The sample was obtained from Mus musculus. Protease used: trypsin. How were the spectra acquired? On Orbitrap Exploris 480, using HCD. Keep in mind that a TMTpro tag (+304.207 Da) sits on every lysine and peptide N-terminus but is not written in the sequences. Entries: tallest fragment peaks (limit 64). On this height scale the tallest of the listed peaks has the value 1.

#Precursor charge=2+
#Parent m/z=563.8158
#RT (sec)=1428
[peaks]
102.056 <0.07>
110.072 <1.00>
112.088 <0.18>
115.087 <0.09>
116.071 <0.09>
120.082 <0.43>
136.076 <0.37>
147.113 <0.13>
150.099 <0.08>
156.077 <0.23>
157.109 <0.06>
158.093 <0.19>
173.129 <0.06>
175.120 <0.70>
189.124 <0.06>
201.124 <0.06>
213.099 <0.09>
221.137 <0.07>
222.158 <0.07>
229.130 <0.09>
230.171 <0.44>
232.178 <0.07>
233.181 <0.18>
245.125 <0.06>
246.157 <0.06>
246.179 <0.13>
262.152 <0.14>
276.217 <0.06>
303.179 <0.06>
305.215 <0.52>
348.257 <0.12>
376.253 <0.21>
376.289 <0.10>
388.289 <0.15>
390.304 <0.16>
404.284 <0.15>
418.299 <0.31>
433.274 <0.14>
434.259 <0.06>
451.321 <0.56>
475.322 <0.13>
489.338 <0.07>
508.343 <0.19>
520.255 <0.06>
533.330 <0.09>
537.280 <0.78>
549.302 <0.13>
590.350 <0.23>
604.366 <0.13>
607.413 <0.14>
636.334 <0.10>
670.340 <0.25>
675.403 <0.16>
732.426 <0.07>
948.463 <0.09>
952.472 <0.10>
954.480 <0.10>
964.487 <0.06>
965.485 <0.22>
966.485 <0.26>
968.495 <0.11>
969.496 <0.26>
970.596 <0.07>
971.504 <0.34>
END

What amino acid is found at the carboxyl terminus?
Arginine (R).

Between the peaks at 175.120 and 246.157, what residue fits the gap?
A difference of 71.037 is observed; it matches alanine (A), residue mass 71.037.

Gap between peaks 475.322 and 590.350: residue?
The separation is 115.028, consistent with aspartate (D) at residue mass 115.027.

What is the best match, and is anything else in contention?
1. LGDFGSAR: strong, 95%

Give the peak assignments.
175.120 is y1; 246.157 is y2; 537.280 is y5; 418.299 is b1; 475.322 is b2; 590.350 is b3; 157.109 is y1-H2O; 158.093 is y1-NH3; 229.130 is y2-NH3; 520.255 is y5-NH3; 390.304 is a1; 112.088 is imm R-NH3; 120.082 is imm F; 305.215 is tag ion

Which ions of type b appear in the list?
b1, b2 and b3.